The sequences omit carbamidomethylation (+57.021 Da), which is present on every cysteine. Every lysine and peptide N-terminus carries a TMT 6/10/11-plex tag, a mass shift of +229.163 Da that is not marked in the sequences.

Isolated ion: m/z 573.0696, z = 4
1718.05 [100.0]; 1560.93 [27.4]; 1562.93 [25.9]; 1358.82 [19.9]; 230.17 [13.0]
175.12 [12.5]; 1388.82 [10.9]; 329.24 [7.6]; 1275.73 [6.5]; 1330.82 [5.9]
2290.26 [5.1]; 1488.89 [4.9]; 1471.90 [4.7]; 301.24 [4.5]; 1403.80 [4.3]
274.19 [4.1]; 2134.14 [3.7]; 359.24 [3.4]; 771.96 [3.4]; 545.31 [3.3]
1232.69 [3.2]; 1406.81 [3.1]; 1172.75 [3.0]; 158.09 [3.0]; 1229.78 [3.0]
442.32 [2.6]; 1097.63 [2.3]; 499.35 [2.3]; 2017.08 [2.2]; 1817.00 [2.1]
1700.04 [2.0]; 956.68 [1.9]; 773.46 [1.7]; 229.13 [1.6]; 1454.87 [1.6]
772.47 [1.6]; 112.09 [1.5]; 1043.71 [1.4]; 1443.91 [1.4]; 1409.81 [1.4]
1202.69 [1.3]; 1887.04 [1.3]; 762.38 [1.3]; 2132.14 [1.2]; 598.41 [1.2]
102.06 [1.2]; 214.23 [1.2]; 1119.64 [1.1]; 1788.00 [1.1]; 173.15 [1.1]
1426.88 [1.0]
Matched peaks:
102.06 → immonium E
112.09 → immonium R-17
158.09 → y1-17
175.12 → y1
230.17 → intact tag
274.19 → y2
1097.63 → b6-17
1426.88 → a9
1454.87 → b9
1887.04 → b13
Shortlist:
1. GCRPGKIVQMTEAEVR, probability 90%
Formula: C91[13C]8H171N27[15N]2O28S2
Calculated mass: 2288.2499 Da
Precursor mass error: -0.3 ppm
Protein: Serine/threonine-protein phosphatase PP1-beta catalytic subunit (PPP1CB, P62140)
Organism: Homo sapiens
Precursor neutral mass: 2288.249 Da
Order not fixed by the main ion series: G1-Q9, M10-A13

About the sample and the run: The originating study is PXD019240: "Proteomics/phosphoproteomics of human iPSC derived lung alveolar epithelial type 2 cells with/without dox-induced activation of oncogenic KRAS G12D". Origin (species): Homo sapiens. The sample: strain: iPSC line with NKX2-1 GFP and SFTPC tdTomato reporters; material: iPSC-derived alveolar epithelial type 2 cells; genotype: doxycycline-inducible KRAS G12D in AAVS1; extract: whole proteome; tmt mix: doxycycline vs vehicle. enzyme=trypsin. The measurements were made on Q Exactive HF-X. Multiply charged fragments may be listed at their singly charged m/z, since the data were charge-deconvoluted.